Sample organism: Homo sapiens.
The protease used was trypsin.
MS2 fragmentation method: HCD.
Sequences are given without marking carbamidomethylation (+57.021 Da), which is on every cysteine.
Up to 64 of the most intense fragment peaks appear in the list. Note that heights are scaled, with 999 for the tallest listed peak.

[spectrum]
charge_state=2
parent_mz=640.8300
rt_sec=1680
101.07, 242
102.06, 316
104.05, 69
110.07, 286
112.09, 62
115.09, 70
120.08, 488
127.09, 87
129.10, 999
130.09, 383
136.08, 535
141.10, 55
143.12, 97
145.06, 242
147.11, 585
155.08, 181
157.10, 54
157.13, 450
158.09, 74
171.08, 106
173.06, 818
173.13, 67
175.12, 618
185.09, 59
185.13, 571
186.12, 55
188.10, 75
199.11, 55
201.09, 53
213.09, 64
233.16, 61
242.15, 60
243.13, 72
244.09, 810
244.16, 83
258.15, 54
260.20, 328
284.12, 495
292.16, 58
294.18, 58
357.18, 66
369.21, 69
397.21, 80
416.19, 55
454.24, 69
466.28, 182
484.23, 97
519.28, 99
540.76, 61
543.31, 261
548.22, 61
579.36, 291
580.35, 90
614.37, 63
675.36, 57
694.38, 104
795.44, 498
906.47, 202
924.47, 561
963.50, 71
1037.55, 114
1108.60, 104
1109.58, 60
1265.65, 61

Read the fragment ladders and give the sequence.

The precursor ion (m/z 640.8300, charge 2+) has a neutral mass of 1279.645 Da.

y series, read from the C-terminus, beginning at water plus a proton (19.018):
y1 175.12: +156.10 = R
y3 466.28: +291.16 = maybe K + Y; order not shown
y4 579.36: +113.08 = L/I
y5 694.38: +115.02 = D
y6 795.44: +101.06 = T
y7 924.47: +129.03 = E
y8 1037.55: +113.08 = L/I
y9 1108.60: +71.05 = A
Difference between MH+ and the last y ion: 172.05 = maybe D + G; order not shown

Reading the b ions from the N-terminus, with a proton (1.007) as the start:
b ion 173.06: +172.05 = maybe D + G; order not shown
b ion 244.09: +71.03 = A
b ion 357.18: +113.09 = L/I

Putting the steps together: <172.05>ALETDL<291.16>R. This is not a full sequence. Read L as L or I.

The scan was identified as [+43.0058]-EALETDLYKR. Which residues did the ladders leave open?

- [+43.0058]-E: calculated 172.048, observed 172.05
- YK: calculated 291.158, observed 291.16
Peptide mass: 1279.641 Da (calculated).

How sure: 99%
Fragment assignments:
175.12 → y1+
466.28 → y3+
579.36 → y4+
694.38 → y5+
795.44 → y6+
924.47 → y7+
1037.55 → y8+
519.28 → y8++
1108.60 → y9+
173.06 → b1+
244.09 → b2+
357.18 → b3+
158.09 → y1-NH3+
906.47 → y7-H2O+
145.06 → a1+
157.13 → int AL-CO
185.13 → int AL
243.13 → int LE
292.16 → int YK
102.06 → imm E
112.09 → imm R-NH3
136.08 → imm Y